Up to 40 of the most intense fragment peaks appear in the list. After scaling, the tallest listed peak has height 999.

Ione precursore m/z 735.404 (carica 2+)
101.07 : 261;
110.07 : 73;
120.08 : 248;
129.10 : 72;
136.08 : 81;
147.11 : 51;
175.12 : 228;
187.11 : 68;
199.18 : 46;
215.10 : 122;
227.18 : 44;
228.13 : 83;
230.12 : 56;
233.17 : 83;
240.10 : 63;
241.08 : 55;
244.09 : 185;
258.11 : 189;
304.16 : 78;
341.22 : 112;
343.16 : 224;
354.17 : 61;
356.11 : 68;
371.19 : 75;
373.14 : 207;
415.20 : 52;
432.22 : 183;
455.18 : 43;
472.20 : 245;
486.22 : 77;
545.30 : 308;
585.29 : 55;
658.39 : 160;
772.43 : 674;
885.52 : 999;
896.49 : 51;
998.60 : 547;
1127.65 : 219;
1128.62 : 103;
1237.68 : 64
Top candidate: VDQEIINIIQER (confidence 99%)
Mods: none
Calculated monoisotopic mass: 1468.7886 Da
Matched intensity: 85%
Backbone bonds with an ion: 10 of 11
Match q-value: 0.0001
Protein: NADH dehydrogenase [ubiquinone] 1 beta subcomplex subunit 10 (Ndufb10, A6HCX0)
Order taken from the database: V1-D2
Fragment ions: imm. Q at 101.07, y1 at 175.12, a2 at 187.11, int II-CO at 199.18, b2 at 215.10, int II at 227.18, int IN at 228.13, int QE-CO at 230.12, int QE-H2O at 240.10, int DQ at 244.09, int QE at 258.11, y2 at 304.16, int IIN at 341.22, b3 at 343.16, int DQE at 373.14, y3-NH3 at 415.20, y3 at 432.22, b4-NH3 at 455.18, b4 at 472.20, int DQEI at 486.22, y4 at 545.30, b5 at 585.29, y5 at 658.39, y6 at 772.43, y7 at 885.52, y8 at 998.60, y9 at 1127.65, y10-H2O at 1237.68

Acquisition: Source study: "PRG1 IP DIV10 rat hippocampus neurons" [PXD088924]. The sample analysed here came from Rattus norvegicus. Conditions of this sample: material: primary hippocampal neurons, immunoprecipitate; time: 10 days in vitro. Protein cleavage by trypsin. The instrument in this experiment was Q Exactive HF-X. The software merged each recognised isotope cluster into one peak at charge 1.